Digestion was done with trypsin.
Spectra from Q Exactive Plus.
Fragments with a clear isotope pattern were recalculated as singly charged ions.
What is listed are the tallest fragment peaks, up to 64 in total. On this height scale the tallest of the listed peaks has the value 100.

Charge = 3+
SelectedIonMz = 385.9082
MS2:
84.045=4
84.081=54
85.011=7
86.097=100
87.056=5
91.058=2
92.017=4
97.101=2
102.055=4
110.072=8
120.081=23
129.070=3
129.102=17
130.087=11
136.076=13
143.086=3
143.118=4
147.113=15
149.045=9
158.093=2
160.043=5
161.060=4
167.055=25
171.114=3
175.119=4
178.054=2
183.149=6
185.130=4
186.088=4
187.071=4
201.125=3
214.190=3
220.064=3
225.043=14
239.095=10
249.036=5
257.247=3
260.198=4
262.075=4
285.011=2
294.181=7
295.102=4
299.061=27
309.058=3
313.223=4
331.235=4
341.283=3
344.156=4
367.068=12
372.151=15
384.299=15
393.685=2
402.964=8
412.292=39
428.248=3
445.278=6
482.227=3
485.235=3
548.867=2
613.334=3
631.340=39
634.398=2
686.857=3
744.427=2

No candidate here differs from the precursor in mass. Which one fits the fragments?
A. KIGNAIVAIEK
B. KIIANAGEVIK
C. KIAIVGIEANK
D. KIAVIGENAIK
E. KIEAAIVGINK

Choice D (KIAVIGENAIK). Per candidate, the matched b and y ions number 1 for A, 2 for B, 3 for C, 8 for D and 1 for E.

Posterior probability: 99%
Annotation: 147.113 [y1+] | 260.198 [y2+] | 331.235 [y3+] | 445.278 [y4+] | 631.340 [y6+] | 744.427 [y7+] | 313.223 [b3+] | 412.292 [b4+] | 129.102 [y1-H2O+] | 130.087 [y1-NH3+] | 428.248 [y4-NH3+] | 613.334 [y6-H2O+] | 214.190 [a2+] | 384.299 [a4+] | 372.151 [int GENA] | 84.045 [E-H2O immonium] | 84.081 [K-NH3 immonium] | 86.097 [L/I immonium] | 87.056 [N immonium] | 102.055 [E immonium]